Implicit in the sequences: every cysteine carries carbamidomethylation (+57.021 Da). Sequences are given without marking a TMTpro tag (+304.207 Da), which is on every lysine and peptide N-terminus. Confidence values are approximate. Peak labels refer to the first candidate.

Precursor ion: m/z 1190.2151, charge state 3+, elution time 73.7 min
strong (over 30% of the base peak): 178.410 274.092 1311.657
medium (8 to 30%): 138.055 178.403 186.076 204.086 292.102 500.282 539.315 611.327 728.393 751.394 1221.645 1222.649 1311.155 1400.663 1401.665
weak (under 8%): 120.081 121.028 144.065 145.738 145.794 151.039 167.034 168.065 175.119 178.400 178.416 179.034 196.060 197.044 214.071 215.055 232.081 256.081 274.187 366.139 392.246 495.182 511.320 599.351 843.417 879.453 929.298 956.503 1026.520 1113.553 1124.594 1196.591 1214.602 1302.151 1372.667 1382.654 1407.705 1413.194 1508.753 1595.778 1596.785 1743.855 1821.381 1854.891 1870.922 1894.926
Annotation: y1 +R 175.119, y2 +V 274.187, y4 +PE 500.282, y5 +V 599.351, y6 +E 728.393, y7 +D 843.417, y8 +L 956.503, y10 +PA 1124.594, y11 +P 1221.645, y11^2 611.327, y13 +GE 1407.705, y14 +T 1508.753, y15 +S 1595.778, y17 +QF 1870.922, b1 +S 392.246, b2 +F 539.315, b4 +PD 751.394, b5 +Q 879.453, b6 +F 1026.520, b7 +S 1113.553, b8 +T 1214.602, b10 +GE 1400.663, b8-H2O 1196.591, b10-H2O 1382.654, a2 511.320, a10 1372.667, oxonium HexNAc fragment 138.055, oxonium HexNAc fragment 144.065, oxonium HexNAc-2H2O 168.065, oxonium HexNAc-H2O 186.076, oxonium HexNAc 204.086, oxonium NeuAc-H2O 274.092, oxonium NeuAc 292.102, oxonium HexHexNAc 366.139, Y0^2 1311.155, imm(F) 120.081, y11 isotope 1222.649, b10 isotope 1401.665, y15 isotope 1596.785
Likeliest peptide: SFPDQFSTGEPPALDEVPEVR plus O-linked sugar of composition HexNAc1Hex1NeuAc2 (+947.323 Da), site not determined
Est. probability: 90%
Observed mass: 3567.623 Da

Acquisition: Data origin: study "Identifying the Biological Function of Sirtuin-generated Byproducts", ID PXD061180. Sample organism: Homo sapiens. The sample: strain: HCT116; material: cell lysate; extract: soluble fraction after 48-58 °C heat gradient; multiplexed treatments: water control, O-acetyl-ADP-ribose, ADP-ribose, nicotinamide, NAD, AMP (1 mM each). The sample was digested using trypsin. The spectra come from Orbitrap Fusion Lumos, and fragmentation was by HCD.